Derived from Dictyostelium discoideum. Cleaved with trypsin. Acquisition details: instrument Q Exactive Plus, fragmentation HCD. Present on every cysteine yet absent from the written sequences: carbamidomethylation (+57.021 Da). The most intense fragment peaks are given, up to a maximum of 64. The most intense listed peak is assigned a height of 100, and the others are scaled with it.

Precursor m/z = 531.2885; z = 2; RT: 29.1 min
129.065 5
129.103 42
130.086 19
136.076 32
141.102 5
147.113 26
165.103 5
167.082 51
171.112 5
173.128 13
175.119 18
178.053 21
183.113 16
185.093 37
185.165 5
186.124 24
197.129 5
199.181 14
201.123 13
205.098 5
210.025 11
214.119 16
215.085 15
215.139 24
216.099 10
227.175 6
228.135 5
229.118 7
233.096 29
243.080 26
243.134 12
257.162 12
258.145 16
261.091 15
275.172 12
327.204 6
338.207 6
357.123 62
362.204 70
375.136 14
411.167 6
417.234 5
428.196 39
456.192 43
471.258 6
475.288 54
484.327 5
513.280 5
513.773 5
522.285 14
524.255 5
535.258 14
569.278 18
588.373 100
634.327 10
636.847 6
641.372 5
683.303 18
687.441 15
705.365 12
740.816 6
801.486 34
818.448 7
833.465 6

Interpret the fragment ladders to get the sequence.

The precursor has m/z 531.2885 and charge 2+, which gives a neutral mass of 1060.562 Da.

With water plus a proton (19.018) as the starting point, the y ladder from the C-terminus reads:
y1 147.113: +128.095 = K
y2 275.172: +128.059 = Q
y3 362.204: +87.032 = S
y4 475.288: +113.084 = L/I
y5 588.373: +113.085 = L/I
y6 687.441: +99.068 = V
y7 801.486: +114.045 = N
The last y ion falls 260.08 short of MH+, which corresponds to a gap that may be E + M (this step gives no order)

b fragments, read from the N-terminus, starting with one proton (1.007):
b2 261.091: +260.084 = a gap that may be E + M (this step gives no order)
b3 375.136: +114.045 = N

Result: [gap 260.084]NVLLSQK, incomplete where a mass is shown. L is written for L/I.

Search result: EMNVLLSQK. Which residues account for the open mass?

Gap 260.084 -> EM (260.083)
The peptide's calculated mass is 1060.559 Da.

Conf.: 0.99
Annotation:
ion	m/z
y(1)-H2O+	129.10
y(1)-NH3+	130.09
y(1)+	147.11
internal LS-CO	173.13
internal LS-H2O	183.11
internal NV-CO	186.12
internal LL-CO	199.18
internal LS	201.12
internal NV	214.12
internal SQ	216.10
internal LL	227.18
a(2)+	233.10
b(2)-H2O+	243.08
y(2)-H2O+	257.16
y(2)-NH3+	258.15
b(2)+	261.09
y(2)+	275.17
internal NVL	327.20
b(3)-H2O+	357.12
y(3)+	362.20
b(3)+	375.14
b(4)-H2O+	456.19
y(4)+	475.29
prec-H2O++	522.29
b(5)-H2O+	569.28
y(5)+	588.37
y(6)+	687.44
y(7)+	801.49